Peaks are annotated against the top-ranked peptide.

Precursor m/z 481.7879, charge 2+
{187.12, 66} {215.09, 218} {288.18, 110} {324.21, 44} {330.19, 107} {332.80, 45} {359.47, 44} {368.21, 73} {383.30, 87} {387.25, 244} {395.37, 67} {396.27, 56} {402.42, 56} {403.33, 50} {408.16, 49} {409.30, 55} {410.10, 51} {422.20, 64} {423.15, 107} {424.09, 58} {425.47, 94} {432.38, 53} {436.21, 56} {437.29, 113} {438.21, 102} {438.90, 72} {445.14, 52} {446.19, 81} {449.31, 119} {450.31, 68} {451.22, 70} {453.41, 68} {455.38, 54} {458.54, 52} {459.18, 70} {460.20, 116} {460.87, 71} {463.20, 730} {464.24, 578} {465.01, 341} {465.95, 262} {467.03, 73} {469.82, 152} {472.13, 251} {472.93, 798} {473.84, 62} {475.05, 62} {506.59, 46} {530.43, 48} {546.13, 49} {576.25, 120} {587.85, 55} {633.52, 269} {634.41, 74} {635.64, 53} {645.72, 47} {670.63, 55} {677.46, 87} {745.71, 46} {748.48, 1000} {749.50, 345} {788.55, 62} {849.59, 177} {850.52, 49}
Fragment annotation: y2 288.18, y3 387.25, y5 633.52, y6 748.48, y7 849.59, y7^2+ 425.47, b2 215.09, b3 330.19, b5 576.25, b7 788.55, b4-H2O 459.18, a2 187.12, p-H2O^2+ 472.93, y5 M+1 634.41, y6 M+1 749.50, y7 M+1 850.52
Matches:
1. ITDFVVIR (confidence 99%)
Mods: none
Formula: C45H75N11O12
Precursor error: +1.6 ppm
Explained intensity: 43%
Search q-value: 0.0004
Protein's organism: Butyrivibrio fibrisolvens
Order taken from the database: F4-V5

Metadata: Digestion enzyme: trypsin. Fragmentation | CID. Fragment masses are of low resolution, good to about 0.5 m/z.